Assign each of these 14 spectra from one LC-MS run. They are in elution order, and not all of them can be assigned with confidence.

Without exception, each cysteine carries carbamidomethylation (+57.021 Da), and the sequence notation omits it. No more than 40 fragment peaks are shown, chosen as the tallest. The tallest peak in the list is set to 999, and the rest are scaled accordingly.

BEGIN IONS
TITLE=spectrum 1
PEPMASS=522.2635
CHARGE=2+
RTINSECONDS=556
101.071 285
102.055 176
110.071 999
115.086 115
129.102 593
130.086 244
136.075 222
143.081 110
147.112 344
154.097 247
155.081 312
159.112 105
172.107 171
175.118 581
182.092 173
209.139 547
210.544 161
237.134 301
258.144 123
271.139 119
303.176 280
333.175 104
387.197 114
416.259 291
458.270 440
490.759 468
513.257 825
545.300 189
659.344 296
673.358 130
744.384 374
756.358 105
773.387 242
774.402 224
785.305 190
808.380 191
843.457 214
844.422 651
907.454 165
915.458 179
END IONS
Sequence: QAANNELQR (confidence 99%)
Precursor error: -3.0 ppm | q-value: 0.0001
Fragment ions:
a1	101.071
Imm-E	102.055
a2	172.107
y1	175.118
b2-H2O	182.092
b3	271.139
y2	303.176
y6^2+	387.197
y3	416.259
precursor-H2O^2+	513.257
y4	545.300
y5	659.344
y6-NH3	756.358
y6	773.387
y7	844.422
y8	915.458

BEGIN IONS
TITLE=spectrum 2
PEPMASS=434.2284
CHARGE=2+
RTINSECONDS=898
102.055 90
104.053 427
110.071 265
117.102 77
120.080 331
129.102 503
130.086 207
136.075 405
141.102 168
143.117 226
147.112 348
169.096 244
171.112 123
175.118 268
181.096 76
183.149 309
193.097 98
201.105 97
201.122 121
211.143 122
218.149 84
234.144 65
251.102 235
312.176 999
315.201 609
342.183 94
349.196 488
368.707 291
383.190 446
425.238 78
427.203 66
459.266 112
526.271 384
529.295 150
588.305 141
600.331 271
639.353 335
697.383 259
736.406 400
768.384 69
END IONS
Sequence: MPIVDHR (confidence 99%)
Precursor error: -1.2 ppm | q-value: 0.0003
Fragment ions:
Imm-M	104.053
Imm-H	110.071
y1	175.118
a2	201.105
y2	312.176
b3	342.183
y6^2+	368.707
internal-PIVD	425.238
y3	427.203
y4	526.271
y5	639.353
y6	736.406

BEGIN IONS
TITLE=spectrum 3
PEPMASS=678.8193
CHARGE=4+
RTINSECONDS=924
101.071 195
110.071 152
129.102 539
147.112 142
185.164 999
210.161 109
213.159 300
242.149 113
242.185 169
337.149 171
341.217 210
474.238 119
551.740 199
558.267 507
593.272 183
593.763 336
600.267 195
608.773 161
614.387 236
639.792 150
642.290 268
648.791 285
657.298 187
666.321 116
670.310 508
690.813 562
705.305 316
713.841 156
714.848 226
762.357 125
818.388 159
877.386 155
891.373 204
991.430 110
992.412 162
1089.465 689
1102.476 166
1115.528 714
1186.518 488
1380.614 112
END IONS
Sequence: VIQWATHHKDDPPPPDDDENKEK picked at isotope +1 (confidence 90%)
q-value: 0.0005
Fragment ions:
Imm-Q	101.071
Imm-H	110.071
y1-H2O	129.102
y1	147.112
a2	185.164
b2	213.159
internal-IQ	242.149
b3	341.217
y10^2+	593.763
y11^2+	642.290
b11^2+	666.321
y12^2+	690.813
b12^2+	714.848
y6	762.357
y7	877.386
y8	992.412
y9	1089.465
y10	1186.518
y12	1380.614

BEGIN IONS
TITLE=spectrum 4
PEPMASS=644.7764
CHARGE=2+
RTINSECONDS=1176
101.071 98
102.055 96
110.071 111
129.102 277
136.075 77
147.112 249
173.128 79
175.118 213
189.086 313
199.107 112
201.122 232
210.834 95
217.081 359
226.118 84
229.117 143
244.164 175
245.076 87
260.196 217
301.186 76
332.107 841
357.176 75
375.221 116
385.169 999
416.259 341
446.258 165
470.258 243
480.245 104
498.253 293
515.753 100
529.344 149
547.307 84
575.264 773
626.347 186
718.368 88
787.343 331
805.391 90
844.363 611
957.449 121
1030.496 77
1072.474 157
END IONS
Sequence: SEDLGPDPSDEK (confidence 99%)
Precursor error: -6.5 ppm | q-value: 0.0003
Fragment ions:
Imm-E	102.055
y1-H2O	129.102
y1	147.112
a2	189.086
internal-DL-CO	201.122
b2	217.081
internal-DL	229.117
internal-ED	245.076
b3	332.107
y7-H2O^2+	385.169
y5	575.264
y7	787.343
y8	844.363
y9	957.449
y10	1072.474

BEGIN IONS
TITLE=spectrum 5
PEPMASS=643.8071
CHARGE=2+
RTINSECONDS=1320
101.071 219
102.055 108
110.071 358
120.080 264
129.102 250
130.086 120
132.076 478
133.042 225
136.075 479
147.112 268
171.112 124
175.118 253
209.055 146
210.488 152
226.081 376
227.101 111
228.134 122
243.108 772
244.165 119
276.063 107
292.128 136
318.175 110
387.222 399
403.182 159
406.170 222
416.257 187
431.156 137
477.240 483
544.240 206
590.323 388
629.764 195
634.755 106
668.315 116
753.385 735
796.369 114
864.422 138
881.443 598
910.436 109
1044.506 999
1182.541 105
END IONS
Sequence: NQYQYISQSR (confidence 99%)
Precursor error: -4.2 ppm | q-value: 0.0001
Fragment ions:
Imm-Q	101.071
Imm-Y	136.075
y1	175.118
b2-NH3	226.081
b2	243.108
internal-QY	292.128
b3	406.170
y4	477.240
y5	590.323
y6	753.385
y7-NH3	864.422
y7	881.443
y8	1044.506

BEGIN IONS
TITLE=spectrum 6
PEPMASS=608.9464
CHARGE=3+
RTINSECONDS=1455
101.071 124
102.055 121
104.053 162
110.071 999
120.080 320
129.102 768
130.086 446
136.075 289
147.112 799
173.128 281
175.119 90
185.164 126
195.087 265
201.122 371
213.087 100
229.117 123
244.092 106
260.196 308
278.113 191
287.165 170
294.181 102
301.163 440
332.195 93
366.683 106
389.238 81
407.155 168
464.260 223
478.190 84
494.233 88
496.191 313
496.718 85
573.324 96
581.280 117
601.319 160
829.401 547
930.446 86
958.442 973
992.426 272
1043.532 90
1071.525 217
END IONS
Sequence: HGLVGHMTPDNEDQFK (confidence 99%)
Precursor error: -4.8 ppm | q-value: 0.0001
Fragment ions:
Imm-Q	101.071
Imm-E	102.055
Imm-M	104.053
Imm-H	110.071
Imm-F	120.080
y1-H2O	129.102
y1-NH3	130.086
y1	147.112
b2	195.087
internal-PD	213.087
internal-NE	244.092
y2	294.181
b6^2+	301.163
b7^2+	366.683
b5	464.260
y8^2+	496.718
a6	573.324
b6	601.319
y8	992.426

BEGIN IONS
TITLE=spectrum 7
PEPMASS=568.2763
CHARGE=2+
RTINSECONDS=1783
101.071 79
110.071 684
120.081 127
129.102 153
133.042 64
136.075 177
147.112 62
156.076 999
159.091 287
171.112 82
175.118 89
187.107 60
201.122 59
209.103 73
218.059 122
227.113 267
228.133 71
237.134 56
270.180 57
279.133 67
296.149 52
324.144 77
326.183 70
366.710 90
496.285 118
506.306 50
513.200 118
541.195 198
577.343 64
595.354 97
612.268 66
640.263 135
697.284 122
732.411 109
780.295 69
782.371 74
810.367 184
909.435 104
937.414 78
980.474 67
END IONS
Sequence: GCWHVGIVAH (confidence 99%)
Precursor error: -1.1 ppm | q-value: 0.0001
Fragment ions:
Imm-H	110.071
Imm-C(cam)	133.042
y1	156.076
Imm-W	159.091
internal-GI	171.112
y2-H2O	209.103
b2	218.059
y2	227.113
internal-HV	237.134
internal-VGI	270.180
internal-WH-CO	296.149
internal-WH	324.144
y3	326.183
y7^2+	366.710
y5	496.285
a4	513.200
b4	541.195
y6	595.354
a5	612.268
b5	640.263
b6	697.284
y7	732.411
a7	782.371
b7	810.367
b8	909.435
b9	980.474

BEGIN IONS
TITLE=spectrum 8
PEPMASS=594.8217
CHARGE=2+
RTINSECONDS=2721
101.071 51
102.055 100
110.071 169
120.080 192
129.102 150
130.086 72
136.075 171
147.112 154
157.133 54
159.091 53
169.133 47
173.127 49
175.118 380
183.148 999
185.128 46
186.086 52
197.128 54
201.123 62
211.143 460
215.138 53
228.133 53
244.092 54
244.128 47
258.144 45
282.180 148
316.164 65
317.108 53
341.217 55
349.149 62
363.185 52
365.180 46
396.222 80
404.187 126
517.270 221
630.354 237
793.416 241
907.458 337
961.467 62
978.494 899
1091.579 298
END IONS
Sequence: PLANYLLNDR (confidence 99%)
Precursor error: -0.9 ppm | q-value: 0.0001
Fragment ions:
Imm-Y	136.075
internal-LA-CO	157.133
y1	175.118
a2	183.148
internal-LA	185.128
internal-AN	186.086
b2	211.143
internal-LN	228.133
b3	282.180
internal-LLN	341.217
internal-ANY	349.149
b4	396.222
y3	404.187
y4	517.270
y5	630.354
y6	793.416
y7	907.458
y8-NH3	961.467
y8	978.494
y9	1091.579

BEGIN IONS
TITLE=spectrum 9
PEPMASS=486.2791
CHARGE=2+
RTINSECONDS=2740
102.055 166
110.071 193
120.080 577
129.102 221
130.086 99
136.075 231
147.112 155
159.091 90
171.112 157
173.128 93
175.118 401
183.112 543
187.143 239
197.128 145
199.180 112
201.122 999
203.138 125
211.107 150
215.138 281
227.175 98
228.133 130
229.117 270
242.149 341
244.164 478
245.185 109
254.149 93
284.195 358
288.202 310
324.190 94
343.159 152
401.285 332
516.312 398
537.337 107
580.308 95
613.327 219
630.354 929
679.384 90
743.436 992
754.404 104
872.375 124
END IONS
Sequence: EVLNDILR (confidence 99%)
Precursor error: -1.1 ppm | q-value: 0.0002
Fragment ions:
a1	102.055
y1	175.118
internal-IL-CO	199.180
a2	201.122
b2-H2O	211.107
internal-IL	227.175
internal-LN	228.133
b2	229.117
y2	288.202
b3-H2O	324.190
internal-LND	343.159
y3	401.285
y4	516.312
y5-NH3	613.327
y5	630.354
y6	743.436

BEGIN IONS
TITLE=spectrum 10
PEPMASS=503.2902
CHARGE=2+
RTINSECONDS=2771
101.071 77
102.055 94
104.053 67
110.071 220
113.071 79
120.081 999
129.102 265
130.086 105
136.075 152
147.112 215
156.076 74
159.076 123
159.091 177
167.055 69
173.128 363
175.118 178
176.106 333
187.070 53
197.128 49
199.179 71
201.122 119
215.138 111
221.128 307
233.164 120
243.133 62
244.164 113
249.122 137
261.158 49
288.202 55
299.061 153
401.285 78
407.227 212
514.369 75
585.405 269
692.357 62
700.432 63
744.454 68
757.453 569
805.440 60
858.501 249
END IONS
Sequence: FTGDALLIR (confidence 99%)
Precursor error: +0.4 ppm | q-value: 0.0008
Fragment ions:
Imm-F	120.081
internal-TG	159.076
y1	175.118
internal-DA	187.070
a2	221.128
b2	249.122
y2	288.202
y3	401.285
y4	514.369
y5	585.405
y6	700.432
y7	757.453
y8	858.501

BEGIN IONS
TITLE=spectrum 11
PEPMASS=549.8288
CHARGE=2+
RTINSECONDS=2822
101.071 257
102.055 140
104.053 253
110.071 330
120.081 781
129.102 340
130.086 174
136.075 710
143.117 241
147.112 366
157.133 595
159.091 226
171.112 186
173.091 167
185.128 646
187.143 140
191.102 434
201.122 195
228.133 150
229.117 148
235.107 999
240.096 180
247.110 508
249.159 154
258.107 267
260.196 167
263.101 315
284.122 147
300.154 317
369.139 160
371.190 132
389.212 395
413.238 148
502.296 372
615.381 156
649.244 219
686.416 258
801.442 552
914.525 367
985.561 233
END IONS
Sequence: IAIDAIINQK (confidence 99%)
Precursor error: -1.3 ppm | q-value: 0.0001
Fragment ions:
Imm-Q	101.071
y1-H2O	129.102
y1-NH3	130.086
y1	147.112
a2	157.133
b2	185.128
internal-AID	300.154
internal-AIDA	371.190
y3	389.212
b4	413.238
y4	502.296
y5	615.381
y6	686.416
y7	801.442
y8	914.525
y9	985.561

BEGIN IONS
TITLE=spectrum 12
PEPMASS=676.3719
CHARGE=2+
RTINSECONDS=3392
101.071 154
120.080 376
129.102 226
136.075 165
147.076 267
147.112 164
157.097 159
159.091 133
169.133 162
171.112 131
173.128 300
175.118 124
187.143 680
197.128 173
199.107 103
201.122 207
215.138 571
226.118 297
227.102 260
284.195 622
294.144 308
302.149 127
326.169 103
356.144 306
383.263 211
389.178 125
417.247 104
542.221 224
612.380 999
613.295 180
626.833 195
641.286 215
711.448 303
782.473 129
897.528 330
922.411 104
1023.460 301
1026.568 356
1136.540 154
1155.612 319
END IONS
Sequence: VPEEWVPIINR (confidence 99%)
Precursor error: -0.3 ppm | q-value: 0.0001
Fragment ions:
Imm-W	159.091
a2	169.133
y1	175.118
b2	197.128
b3	326.169
internal-PEE	356.144
internal-PEEW	542.221
y5	612.380
a5	613.295
y10^2+	626.833
b5	641.286
y6	711.448
y7	897.528
y8	1026.568
y9	1155.612

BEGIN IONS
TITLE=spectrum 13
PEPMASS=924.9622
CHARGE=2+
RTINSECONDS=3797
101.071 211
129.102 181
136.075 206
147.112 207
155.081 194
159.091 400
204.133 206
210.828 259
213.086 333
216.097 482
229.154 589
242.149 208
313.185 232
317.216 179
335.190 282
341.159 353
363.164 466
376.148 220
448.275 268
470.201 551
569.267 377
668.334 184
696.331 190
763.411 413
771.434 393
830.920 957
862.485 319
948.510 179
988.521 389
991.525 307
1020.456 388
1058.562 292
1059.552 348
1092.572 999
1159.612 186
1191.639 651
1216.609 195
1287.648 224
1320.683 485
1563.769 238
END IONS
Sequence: LAIGAADCQ(+0.98)SLMSNVLGK (confidence 25%); else LAIGAADCQSLMSNVLGK picked at isotope +1 (confidence 20%); else LAIGAADCQSLMSN(+0.98)VLGK (confidence 15%)
Fragment ions (first sequence):
y1-H2O	129.102
y1	147.112
y2	204.133
y3	317.216
y9	948.510
y10-H2O	1059.552

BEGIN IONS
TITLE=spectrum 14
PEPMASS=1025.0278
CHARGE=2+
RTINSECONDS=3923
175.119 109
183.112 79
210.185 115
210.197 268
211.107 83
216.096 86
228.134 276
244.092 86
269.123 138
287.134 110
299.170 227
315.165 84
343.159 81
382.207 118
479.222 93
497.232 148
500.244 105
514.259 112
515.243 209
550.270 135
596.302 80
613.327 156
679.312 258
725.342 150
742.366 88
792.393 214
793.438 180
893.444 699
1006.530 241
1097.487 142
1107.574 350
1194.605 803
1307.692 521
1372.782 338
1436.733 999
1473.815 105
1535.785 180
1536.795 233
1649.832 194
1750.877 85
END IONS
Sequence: LNATNVELSTITVE(+14.02)NNFR (confidence 40%)
Fragment ions:
y1	175.119
b2-NH3	211.107
internal-TN	216.096
b2	228.134
internal-NAT-H2O	269.123
internal-NAT	287.134
b3	299.170
internal-TNV	315.165
internal-NVE	343.159
b4-H2O	382.207
b5-NH3	497.232
b5	514.259
y4	550.270
b6-NH3	596.302
b6	613.327
b7-NH3	725.342
b7	742.366
y6	792.393
y7	893.444
y8	1006.530
y9	1107.574
y10	1194.605
y11	1307.692
y12	1436.733
y13	1535.785
y13 13C	1536.795
y14	1649.832
y15	1750.877

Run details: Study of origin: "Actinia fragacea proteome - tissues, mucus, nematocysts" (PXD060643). The material is from Actinia fragacea. Sample conditions: extract: SDT buffer protein extract, trypsin digest. Proteolysis: trypsin. The instrument was Q Exactive HF, and the fragmentation method was HCD.